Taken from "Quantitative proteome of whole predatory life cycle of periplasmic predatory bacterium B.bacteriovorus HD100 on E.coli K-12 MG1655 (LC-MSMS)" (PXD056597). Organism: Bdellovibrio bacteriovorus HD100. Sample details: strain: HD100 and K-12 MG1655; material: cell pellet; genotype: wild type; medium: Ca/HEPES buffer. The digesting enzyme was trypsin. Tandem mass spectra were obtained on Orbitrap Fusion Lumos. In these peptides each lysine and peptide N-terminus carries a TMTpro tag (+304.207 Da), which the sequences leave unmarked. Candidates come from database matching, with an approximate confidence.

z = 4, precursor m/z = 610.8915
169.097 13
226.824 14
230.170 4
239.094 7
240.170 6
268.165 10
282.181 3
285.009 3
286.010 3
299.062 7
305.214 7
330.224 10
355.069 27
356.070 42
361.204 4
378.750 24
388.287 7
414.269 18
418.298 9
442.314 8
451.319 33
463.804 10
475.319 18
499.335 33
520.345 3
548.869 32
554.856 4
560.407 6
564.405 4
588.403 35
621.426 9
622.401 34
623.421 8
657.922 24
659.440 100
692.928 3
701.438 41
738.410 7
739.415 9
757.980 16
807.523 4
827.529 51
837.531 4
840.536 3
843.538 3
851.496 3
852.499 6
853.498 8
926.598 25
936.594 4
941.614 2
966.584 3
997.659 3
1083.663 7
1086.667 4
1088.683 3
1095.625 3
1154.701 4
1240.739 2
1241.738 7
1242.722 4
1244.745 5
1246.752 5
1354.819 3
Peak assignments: 659.440: b4 | 827.529: b6 | 701.438: y7^2 | 588.403: b3 | 622.401: y5^2 | 499.335: y3^2 | 451.319: y1 | 548.869: y4^2 | 926.598: b7 | 657.922: y6^2 | 475.319: b2 | 757.980: y8^2 | 169.097: int AP | 268.165: int PAV | 418.298: b1 | 442.314: y2^2 | 305.214: intact tag | 560.407: a3 | 692.928: y7-17^2 | 282.181: int IAP | 997.659: y3
Top candidate: LGIAPAVISAFVNKK (99%)
Mods: only the fixed ones; Calculated monoisotopic mass: 2439.5399 Da; Error: -1.2 ppm; Explained intensity: 61%; Cleavages seen: 13 of 14; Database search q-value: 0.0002; Source protein: Enoyl-CoA hydratase/isomerase family protein (Bd3579, Q6MHG6); Position in protein: 137-151; Precursor neutral mass: 2439.537 Da